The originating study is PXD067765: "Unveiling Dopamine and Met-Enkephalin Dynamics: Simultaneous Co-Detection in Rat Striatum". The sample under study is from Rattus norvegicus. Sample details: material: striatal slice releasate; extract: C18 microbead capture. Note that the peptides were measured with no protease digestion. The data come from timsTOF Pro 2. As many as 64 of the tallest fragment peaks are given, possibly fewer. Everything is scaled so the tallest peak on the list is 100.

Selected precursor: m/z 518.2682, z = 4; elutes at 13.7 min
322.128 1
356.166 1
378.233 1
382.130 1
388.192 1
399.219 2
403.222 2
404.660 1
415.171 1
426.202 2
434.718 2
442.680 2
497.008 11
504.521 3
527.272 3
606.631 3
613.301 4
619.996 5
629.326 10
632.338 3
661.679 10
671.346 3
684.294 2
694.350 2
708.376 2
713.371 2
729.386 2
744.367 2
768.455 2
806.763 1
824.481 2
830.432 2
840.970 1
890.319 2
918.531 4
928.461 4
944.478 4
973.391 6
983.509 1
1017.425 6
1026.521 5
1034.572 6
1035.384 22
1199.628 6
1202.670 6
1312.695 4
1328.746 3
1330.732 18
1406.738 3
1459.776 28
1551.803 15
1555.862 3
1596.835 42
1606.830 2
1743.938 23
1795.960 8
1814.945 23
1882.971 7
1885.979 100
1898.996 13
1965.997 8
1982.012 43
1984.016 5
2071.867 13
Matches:
#1 SPAAFHEQIKSLERARTE, probability 0.99
Chemical formula: C89H144N28O29 | Monoisotopic mass: 2069.0654 Da | Share of listed intensity explained: 54% | Bonds covered: 9 of 17 | Protein's organism: Rattus norvegicus | Observed mass: 2069.044 Da
Fragment assignments:
322.128 1 ?
356.166 1 int AFH
378.233 1 ?
382.130 1 ?
388.192 1 ?
399.219 2 ?
403.222 2 ?
404.660 1 ?
415.171 1 ?
426.202 2 ?
434.718 2 ?
442.680 2 ?
497.008 11 ?
504.521 3 ?
527.272 3 ?
606.631 3 ?
613.301 4 ?
619.996 5 ?
629.326 10 y16³⁺
632.338 3 y5
661.679 10 y17³⁺
671.346 3 ?
684.294 2 ?
694.350 2 ?
708.376 2 ?
713.371 2 ?
729.386 2 ?
744.367 2 y6-NH3
768.455 2 ?
806.763 1 ?
824.481 2 ?
830.432 2 ?
840.970 1 ?
890.319 2 ?
918.531 4 ?
928.461 4 ?
944.478 4 y8-NH3
973.391 6 ?
983.509 1 y17-NH3²⁺
1017.425 6 ?
1026.521 5 ?
1034.572 6 ?
1035.384 22 ?
1199.628 6 ?
1202.670 6 y10
1312.695 4 y11-H2O
1328.746 3 ?
1330.732 18 y11
1406.738 3 ?
1459.776 28 y12
1551.803 15 ?
1555.862 3 ?
1596.835 42 y13
1606.830 2 ?
1743.938 23 y14
1795.960 8 ?
1814.945 23 y15
1882.971 7 ?
1885.979 100 y16
1898.996 13 ?
1965.997 8 y17-NH3
1982.012 43 ?
1984.016 5 ?
2071.867 13 ?